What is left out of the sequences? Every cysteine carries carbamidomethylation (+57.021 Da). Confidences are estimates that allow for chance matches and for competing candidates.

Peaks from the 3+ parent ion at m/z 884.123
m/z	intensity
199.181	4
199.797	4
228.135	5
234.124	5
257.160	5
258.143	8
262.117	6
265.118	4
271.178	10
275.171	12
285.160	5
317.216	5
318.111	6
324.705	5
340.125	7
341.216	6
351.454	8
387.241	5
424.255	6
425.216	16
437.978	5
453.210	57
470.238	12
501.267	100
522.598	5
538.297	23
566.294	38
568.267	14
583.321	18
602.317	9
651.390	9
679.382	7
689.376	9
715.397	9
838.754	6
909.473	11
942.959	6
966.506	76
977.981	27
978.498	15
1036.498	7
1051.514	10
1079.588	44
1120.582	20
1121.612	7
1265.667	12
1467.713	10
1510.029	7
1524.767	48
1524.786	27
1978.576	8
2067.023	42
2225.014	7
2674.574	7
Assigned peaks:
m/z 275.171: y2
m/z 501.267: y4
m/z 602.317: y5
m/z 715.397: y6
m/z 909.473: y8
m/z 966.506: y9
m/z 1079.588: y10
m/z 1265.667: y12
m/z 1524.767: y15
m/z 977.981: y19^2
m/z 470.238: b6
m/z 583.321: b7
m/z 257.160: y2-H2O
m/z 258.143: y2-NH3
m/z 453.210: b6-NH3
m/z 566.294: b7-NH3
m/z 679.382: b8-NH3
m/z 228.135: internal-NL
m/z 318.111: internal-ADM
m/z 341.216: internal-NLI
Interpretation: AGGLGNLIADMLGSDSVIGGHLTPEQK (confidence 90%)
Modifications: none
Formula: C113H188N32O39S
Theoretical neutral mass: 2649.3432 Da
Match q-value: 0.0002
Protein's organism: Helicobacter pylori
Precursor neutral mass: 2649.347 Da

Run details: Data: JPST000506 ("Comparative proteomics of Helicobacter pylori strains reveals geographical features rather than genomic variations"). The proteins underwent trypsin digestion.